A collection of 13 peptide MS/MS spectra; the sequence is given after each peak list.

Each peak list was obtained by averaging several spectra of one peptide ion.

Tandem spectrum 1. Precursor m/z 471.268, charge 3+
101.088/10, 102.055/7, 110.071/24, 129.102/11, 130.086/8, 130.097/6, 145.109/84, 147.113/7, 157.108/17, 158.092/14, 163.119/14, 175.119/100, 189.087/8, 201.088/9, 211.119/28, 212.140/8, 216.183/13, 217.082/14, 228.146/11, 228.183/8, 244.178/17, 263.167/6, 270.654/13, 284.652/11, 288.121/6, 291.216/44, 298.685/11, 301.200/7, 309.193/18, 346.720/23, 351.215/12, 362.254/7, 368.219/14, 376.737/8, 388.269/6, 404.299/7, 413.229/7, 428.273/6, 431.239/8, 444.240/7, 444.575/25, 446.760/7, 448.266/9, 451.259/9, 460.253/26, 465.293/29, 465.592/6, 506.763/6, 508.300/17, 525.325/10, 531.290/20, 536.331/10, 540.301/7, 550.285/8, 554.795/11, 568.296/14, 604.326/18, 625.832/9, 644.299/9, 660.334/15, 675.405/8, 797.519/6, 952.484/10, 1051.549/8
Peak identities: 175.12: y1; 428.27: y3; 525.33: y4; 263.17: y4++; 376.74: y6++; 244.18: b1; 460.25: b3; 531.29: b4; 660.33: b5; 444.24: b7++; 157.11: y1-H2O; 158.09: y1-NH3; 508.30: y4-NH3; 368.22: y6-NH3++; 216.18: a1; 465.59: parent-NH3+++; 288.12: int SEA; 351.22: int RPP; 102.06: imm(E); 145.11: cleaved tag
Rank 1: (itraq4)-VSEAEARPPRR
Confidence: firm
Modified residues: an iTRAQ 4-plex tag on the N-terminus

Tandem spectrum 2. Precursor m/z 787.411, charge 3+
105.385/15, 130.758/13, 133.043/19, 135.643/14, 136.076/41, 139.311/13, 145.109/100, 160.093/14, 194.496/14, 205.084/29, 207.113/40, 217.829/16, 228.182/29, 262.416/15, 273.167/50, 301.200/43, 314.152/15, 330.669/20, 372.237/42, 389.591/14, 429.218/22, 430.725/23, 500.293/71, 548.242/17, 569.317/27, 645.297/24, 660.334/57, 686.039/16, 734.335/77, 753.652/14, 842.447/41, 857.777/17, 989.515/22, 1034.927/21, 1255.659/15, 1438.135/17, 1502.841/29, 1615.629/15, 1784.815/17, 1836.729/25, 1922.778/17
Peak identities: 205.08: y2; 734.34: y7; 273.17: b1; 372.24: b2; 500.29: b3; 660.33: b4; 842.45: b6-H2O; 989.52: b7-H2O; 429.22: int PPSF; 548.24: int PSFTD; 645.30: int PPSFTD; 133.04: imm(C(cam)); 136.08: imm(Y); 145.11: cleaved tag
Rank 1: (itraq4)-QVQC(cam)ISFIAYK(itraq4)PPSFTDA
Confidence: good
Modified residues: an iTRAQ 4-plex tag on the N-terminus, carbamidomethylation on C4 and an iTRAQ 4-plex tag on K11

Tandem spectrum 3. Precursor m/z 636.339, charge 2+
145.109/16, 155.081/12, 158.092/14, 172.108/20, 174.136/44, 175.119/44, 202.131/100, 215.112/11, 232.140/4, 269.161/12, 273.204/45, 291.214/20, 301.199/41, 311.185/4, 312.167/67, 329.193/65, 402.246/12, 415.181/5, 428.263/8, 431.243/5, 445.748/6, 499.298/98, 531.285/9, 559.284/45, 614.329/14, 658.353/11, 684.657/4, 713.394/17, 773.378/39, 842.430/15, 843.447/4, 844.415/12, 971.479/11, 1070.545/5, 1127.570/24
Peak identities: 175.12: y1; 232.14: y2; 329.19: y3; 428.26: y4; 499.30: y5; 614.33: y6; 713.39: y7; 842.43: y8; 971.48: y9; 1070.55: y10; 202.13: b1; 301.20: b2; 559.28: b4; 658.35: b5; 773.38: b6; 844.42: b7; 158.09: y1-NH3; 215.11: y2-NH3; 311.19: y3-H2O; 312.17: y3-NH3; 174.14: a1; 273.20: a2; 402.25: a3; 531.29: a4; 155.08: int PG; 415.18: int EVDA; 145.11: cleaved tag; 843.45: y8 iso1
Rank 1: (itraq4)-GVEEVDAVPGR
Confidence: firm
Modified residues: an iTRAQ 4-plex tag on the N-terminus

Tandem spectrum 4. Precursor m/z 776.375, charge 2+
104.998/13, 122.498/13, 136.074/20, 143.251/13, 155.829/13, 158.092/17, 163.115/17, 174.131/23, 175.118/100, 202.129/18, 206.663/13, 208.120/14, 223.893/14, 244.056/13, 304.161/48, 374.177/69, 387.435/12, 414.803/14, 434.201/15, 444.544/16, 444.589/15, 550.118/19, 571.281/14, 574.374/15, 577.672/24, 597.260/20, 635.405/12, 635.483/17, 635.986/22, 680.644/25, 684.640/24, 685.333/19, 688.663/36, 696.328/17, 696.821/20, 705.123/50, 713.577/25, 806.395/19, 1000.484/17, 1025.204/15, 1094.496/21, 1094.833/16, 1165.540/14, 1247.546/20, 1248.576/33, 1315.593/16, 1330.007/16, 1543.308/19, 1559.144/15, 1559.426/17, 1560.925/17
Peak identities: 175.12: y1; 304.16: y2; 806.40: y6; 202.13: b1; 374.18: b3; 1248.58: b10; 158.09: y1-NH3; 174.13: a1
Rank 1: (itraq4)-GGDVSWHIHDER
Confidence: good
Modified residues: an iTRAQ 4-plex tag on the N-terminus

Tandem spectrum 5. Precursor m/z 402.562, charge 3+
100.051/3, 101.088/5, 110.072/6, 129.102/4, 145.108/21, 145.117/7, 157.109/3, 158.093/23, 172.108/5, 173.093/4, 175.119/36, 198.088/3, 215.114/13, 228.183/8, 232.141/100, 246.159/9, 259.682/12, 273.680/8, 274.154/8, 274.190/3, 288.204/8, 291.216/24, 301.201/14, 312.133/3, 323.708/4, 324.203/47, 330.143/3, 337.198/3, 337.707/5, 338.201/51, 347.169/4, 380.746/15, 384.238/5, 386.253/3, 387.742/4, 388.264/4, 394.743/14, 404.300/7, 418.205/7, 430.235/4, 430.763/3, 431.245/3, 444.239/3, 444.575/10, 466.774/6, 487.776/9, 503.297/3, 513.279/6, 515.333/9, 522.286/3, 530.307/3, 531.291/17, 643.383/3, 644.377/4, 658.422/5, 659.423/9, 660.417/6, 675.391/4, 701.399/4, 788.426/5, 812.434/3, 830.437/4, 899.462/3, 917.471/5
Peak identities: 175.12: y1; 232.14: y2; 347.17: y3; 418.21: y4; 531.29: y5; 466.77: y7++; 274.15: b1; 273.68: b2++; 675.39: b3; 338.20: b3++; 394.74: b4++; 487.78: b6++; 157.11: y1-H2O; 158.09: y1-NH3; 215.11: y2-NH3; 330.14: y3-NH3; 246.16: a1; 515.33: int K(itraq4)EL; 145.11: cleaved tag
Rank 1: (itraq4)-EK(itraq4)ELAN(deam)GR
Confidence: firm
Modified residues: an iTRAQ 4-plex tag on the N-terminus, an iTRAQ 4-plex tag on K2 and deamidation on N6

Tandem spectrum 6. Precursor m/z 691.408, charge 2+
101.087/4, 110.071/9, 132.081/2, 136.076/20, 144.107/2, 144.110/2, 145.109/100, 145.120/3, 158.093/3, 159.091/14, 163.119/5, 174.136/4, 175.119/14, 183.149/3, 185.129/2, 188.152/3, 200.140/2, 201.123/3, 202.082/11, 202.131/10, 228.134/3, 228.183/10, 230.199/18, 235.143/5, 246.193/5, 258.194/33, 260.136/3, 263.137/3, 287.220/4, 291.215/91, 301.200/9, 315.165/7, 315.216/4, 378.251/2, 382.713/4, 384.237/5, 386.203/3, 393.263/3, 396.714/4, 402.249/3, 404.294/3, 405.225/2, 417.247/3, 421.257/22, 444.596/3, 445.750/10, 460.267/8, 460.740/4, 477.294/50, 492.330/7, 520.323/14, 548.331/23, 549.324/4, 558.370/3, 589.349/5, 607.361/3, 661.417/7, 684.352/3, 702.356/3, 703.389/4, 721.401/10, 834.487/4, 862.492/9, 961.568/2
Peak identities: 291.22: y1; 477.29: y2; 548.33: y3; 661.42: y4; 862.49: y6; 961.57: y7; 258.19: b1; 421.26: b2; 520.32: b3; 607.36: b4; 721.40: b5; 834.49: b6; 460.27: y2-NH3; 589.35: b4-H2O; 703.39: b5-H2O; 230.20: a1; 393.26: a2; 492.33: a3; 185.13: int LA; 200.14: int NL-CO; 202.08: int SN; 228.13: int NL; 235.14: int YV-CO; 263.14: int YV; 315.17: int SNL; 386.20: int SNLA; 136.08: imm(Y); 159.09: imm(W); 145.11: cleaved tag
Rank 1: (itraq4)-LYVSNLAWK(itraq4)
Confidence: firm
Modified residues: an iTRAQ 4-plex tag on the N-terminus and an iTRAQ 4-plex tag on K9

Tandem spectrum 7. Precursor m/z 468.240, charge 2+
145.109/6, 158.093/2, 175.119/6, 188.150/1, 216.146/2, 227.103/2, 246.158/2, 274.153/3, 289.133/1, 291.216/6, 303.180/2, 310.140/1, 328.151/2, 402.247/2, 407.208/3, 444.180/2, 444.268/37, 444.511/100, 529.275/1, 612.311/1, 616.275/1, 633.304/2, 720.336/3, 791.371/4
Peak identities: 175.12: y1; 407.21: y3; 633.30: y5; 720.34: y6; 216.15: b1; 303.18: b2; 529.28: b4; 158.09: y1-NH3; 289.13: y2-NH3; 616.28: y5-NH3; 612.31: b5-H2O; 188.15: a1; 145.11: cleaved tag
Rank 1: (itraq4)-ASPETMR
Confidence: good
Modified residues: an iTRAQ 4-plex tag on the N-terminus

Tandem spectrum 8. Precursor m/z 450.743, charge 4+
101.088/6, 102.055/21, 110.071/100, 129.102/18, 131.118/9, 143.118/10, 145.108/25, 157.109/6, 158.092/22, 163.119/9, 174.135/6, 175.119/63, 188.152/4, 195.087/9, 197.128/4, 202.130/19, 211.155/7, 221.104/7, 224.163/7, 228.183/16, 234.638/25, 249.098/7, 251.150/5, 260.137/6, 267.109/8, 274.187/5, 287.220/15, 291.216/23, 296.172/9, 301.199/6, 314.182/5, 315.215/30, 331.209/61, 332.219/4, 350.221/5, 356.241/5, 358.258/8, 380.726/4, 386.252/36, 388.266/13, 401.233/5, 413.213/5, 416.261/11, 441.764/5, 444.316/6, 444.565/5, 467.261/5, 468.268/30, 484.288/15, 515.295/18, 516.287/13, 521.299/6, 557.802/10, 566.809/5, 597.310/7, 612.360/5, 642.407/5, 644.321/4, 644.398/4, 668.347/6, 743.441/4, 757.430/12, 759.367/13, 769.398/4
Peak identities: 175.12: y1; 274.19: y2; 331.21: y3; 468.27: y4; 234.64: y4++; 597.31: y5; 668.35: y6; 769.40: y7; 521.30: y8++; 202.13: b1; 315.22: b2; 386.25: b3; 515.30: b4; 759.37: b6; 516.29: b7++; 566.81: b8++; 157.11: y1-H2O; 158.09: y1-NH3; 314.18: y3-NH3; 557.80: b8-H2O++; 174.14: a1; 287.22: a2; 358.26: a3; 195.09: int HG; 249.10: int EH-H2O; 267.11: int EH; 102.06: imm(E); 110.07: imm(H); 145.11: cleaved tag
Rank 1: (itraq4)-GLAEEDK(itraq4)TAEHGVR
Confidence: firm
Modified residues: an iTRAQ 4-plex tag on the N-terminus and an iTRAQ 4-plex tag on K7

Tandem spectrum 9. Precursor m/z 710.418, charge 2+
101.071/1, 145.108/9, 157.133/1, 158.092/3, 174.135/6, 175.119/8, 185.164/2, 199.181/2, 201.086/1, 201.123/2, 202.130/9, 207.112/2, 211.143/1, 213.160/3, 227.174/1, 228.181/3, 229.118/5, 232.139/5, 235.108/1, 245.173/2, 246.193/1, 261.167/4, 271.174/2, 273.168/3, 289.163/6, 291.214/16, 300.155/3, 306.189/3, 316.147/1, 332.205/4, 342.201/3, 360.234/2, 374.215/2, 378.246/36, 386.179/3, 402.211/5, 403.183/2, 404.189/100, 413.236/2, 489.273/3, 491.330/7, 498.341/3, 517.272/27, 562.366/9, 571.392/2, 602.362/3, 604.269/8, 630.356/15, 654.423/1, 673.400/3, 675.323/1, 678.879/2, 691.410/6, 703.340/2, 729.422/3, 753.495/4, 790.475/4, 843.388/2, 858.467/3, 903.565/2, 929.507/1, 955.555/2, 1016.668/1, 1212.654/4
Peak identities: 291.21: y1; 378.25: y2; 491.33: y3; 562.37: y4; 691.41: y5; 790.48: y6; 903.57: y7; 202.13: b1; 289.16: b2; 404.19: b3; 517.27: b4; 630.36: b5; 729.42: b6; 858.47: b7; 929.51: b8; 360.23: y2-H2O; 673.40: y5-H2O; 386.18: b3-H2O; 174.14: a1; 261.17: a2; 489.27: a4; 602.36: a5; 185.16: int LV-CO; 199.18: int IL-CO; 201.09: int EA; 201.12: int IS; 213.16: int LV; 227.17: int IL; 229.12: int DI; 300.16: int VEA; 316.15: int SDI; 342.20: int DIL; 413.24: int LVEA; 145.11: cleaved tag
Rank 1: (itraq4)-GSDILVEAISK(itraq4)
Confidence: firm
Modified residues: an iTRAQ 4-plex tag on the N-terminus and an iTRAQ 4-plex tag on K11

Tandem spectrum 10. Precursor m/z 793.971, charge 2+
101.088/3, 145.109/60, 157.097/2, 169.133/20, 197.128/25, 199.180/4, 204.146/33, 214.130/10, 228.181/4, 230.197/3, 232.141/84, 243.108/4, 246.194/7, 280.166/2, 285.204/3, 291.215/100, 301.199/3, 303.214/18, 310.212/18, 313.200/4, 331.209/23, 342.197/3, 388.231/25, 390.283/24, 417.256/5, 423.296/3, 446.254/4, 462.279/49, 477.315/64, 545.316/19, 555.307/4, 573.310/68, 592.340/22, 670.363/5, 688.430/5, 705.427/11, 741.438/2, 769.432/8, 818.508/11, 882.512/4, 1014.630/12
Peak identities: 291.22: y1; 390.28: y2; 477.32: y3; 592.34: y4; 705.43: y5; 818.51: y6; 1014.63: y8; 232.14: b1; 331.21: b2; 388.23: b3; 573.31: b5; 670.36: b6; 769.43: b7; 882.51: b8; 313.20: b2-H2O; 204.15: a1; 303.21: a2; 545.32: a5; 741.44: a7; 157.10: int VG; 169.13: int PV-CO; 197.13: int PV; 243.11: int GGQ; 310.21: int PVL; 342.20: int LID; 423.30: int PVLI; 145.11: cleaved tag
Rank 1: (itraq4)-SVGGQPVLIDSVK(itraq4)
Confidence: firm
Modified residues: an iTRAQ 4-plex tag on the N-terminus and an iTRAQ 4-plex tag on K13

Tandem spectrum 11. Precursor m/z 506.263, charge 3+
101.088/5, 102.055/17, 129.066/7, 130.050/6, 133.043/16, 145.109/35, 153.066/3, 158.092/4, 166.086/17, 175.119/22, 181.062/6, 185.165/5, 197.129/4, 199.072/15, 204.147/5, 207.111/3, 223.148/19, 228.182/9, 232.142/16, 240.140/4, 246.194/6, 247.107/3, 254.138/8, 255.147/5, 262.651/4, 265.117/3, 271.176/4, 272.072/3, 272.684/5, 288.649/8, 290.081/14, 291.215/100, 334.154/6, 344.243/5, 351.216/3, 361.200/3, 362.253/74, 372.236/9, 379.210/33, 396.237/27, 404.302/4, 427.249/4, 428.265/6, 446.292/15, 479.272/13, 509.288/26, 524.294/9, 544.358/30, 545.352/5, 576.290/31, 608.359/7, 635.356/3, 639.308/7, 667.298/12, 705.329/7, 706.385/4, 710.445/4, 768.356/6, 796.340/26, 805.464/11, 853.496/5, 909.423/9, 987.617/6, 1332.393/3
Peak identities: 291.22: y1; 362.25: y2; 509.29: y3; 255.15: y3++; 608.36: y4; 232.14: b1; 379.21: b2; 667.30: b4; 796.34: b5; 909.42: b6; 344.24: y2-H2O; 223.15: y3-CH4SO++; 544.36: y4-CH4SO; 361.20: b2-H2O; 204.15: a1; 351.22: a2; 479.27: a3; 639.31: a4; 768.36: a5; 247.11: int VM(ox); 272.07: int C(cam)E-H2O; 290.08: int C(cam)E; 102.06: imm(E); 133.04: imm(C(cam)); 145.11: cleaved tag; 545.35: y4-CH4SO iso1
Rank 1: (itraq4)-SFQC(cam)ELVM(ox)AK(itraq4)
Confidence: firm
Modified residues: an iTRAQ 4-plex tag on the N-terminus, carbamidomethylation on C4, oxidation on M8 and an iTRAQ 4-plex tag on K10

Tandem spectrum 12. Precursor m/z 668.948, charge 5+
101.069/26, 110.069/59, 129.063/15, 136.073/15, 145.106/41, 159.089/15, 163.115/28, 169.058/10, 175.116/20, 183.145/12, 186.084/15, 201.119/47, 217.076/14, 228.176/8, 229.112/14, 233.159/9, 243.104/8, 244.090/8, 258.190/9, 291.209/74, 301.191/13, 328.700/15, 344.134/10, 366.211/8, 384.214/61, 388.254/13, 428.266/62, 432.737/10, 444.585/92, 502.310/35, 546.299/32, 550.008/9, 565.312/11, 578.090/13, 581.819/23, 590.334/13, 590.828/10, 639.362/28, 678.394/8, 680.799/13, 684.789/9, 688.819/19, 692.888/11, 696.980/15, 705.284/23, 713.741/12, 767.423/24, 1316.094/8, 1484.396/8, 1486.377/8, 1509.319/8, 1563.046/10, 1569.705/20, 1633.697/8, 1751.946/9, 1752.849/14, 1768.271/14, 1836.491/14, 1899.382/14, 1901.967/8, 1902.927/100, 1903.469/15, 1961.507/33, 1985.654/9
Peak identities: 291.21: y1; 428.27: y2; 565.31: y3; 678.39: y4; 258.19: b1; 502.31: b3; 639.36: b4; 767.42: b5; 384.21: b5++; 432.74: b6++; 546.30: b9++; 581.82: b10++; 186.08: int GGA; 243.10: int QGG; 344.13: int DID; 101.07: imm(Q); 110.07: imm(H); 145.11: cleaved tag
Rank 1: (itraq4)-IMIHQPLGGAQGGQTDIDIQANEMLHHK(itraq4)
Confidence: good
Modified residues: an iTRAQ 4-plex tag on the N-terminus and an iTRAQ 4-plex tag on K28

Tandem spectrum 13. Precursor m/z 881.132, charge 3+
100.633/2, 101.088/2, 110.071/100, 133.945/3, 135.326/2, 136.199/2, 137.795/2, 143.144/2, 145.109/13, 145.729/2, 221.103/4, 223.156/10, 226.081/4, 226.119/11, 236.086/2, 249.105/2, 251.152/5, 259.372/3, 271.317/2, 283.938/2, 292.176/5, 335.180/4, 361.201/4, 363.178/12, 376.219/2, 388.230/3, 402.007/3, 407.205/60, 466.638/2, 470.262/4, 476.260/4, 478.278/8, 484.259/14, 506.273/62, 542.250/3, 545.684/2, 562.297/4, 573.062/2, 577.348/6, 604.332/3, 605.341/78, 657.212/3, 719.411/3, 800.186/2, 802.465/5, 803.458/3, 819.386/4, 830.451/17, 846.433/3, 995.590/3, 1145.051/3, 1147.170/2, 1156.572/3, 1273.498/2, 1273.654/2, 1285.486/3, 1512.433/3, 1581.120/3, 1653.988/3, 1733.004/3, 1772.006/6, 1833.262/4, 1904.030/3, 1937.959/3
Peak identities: 292.18: b1; 407.21: b2; 506.27: b3; 605.34: b4; 830.45: b6; 484.26: b7++; 478.28: a3; 577.35: a4; 802.47: a6; 223.16: int HI-CO; 226.12: int PQ; 251.15: int HI; 363.18: int PQH; 388.23: int K(itraq4)D; 476.26: int PQHI; 562.30: int SSK(itraq4)D; 110.07: imm(H); 145.11: cleaved tag; 803.46: a6 iso1
Rank 1: (itraq4)-FDVVPQHIQNQLSSK(itraq4)DQEVAA
Confidence: good
Modified residues: an iTRAQ 4-plex tag on the N-terminus and an iTRAQ 4-plex tag on K15

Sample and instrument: The sample analysed here came from Arabidopsis thaliana. Fragmentation mode: HCD.